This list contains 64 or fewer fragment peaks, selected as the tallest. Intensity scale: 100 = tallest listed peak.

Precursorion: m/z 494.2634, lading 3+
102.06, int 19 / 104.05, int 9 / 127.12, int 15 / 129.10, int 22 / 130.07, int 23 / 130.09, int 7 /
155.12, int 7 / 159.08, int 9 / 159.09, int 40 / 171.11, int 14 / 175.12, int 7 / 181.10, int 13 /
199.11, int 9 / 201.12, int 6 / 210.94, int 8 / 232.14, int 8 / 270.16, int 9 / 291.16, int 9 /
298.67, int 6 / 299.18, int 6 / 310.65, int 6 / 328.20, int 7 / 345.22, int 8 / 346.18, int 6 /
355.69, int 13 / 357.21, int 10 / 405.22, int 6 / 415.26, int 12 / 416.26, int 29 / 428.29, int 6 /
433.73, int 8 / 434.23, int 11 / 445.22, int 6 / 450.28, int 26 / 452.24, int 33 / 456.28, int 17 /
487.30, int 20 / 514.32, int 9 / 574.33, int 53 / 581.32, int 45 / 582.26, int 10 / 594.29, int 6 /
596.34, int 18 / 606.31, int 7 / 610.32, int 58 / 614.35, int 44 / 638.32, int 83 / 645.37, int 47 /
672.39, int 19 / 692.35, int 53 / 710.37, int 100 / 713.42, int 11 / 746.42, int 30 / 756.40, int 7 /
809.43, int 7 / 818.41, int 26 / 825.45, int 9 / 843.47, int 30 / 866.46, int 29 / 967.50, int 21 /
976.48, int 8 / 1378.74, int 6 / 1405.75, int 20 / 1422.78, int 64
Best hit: RHGTWPTASAALGR, 99%
PTMs: none | Error: -0.8 ppm | Matched intensity: 40% | Cleavages seen: 10 of 13 | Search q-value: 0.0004 | From protein: 33 kDa chaperonin (hslO, P37565) | Protein positions: 31-44 | Species: Bacillus subtilis | Observed mass: 1479.768 Da | Order taken from the database: R1-T4
Identified fragments: 638.32: b5; 610.32: a5; 574.33: y6; 645.37: y7; 159.09: imm(W); 452.24: b4; 746.42: y8; 843.47: y9; 416.26: y4; 818.41: b7-18; 487.30: y5; 434.23: b4-18; 825.45: y9-18; 232.14: y2; 345.22: y3; 976.48: b9-18; 175.12: y1; 328.20: y3-17; 310.65: b5-18(2+); 445.22: b8-18(2+)

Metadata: Material from Bacillus subtilis subsp. subtilis str. 168 was analysed. The sample: strain: 168. The digesting enzyme was trypsin. These spectra were measured on Q Exactive.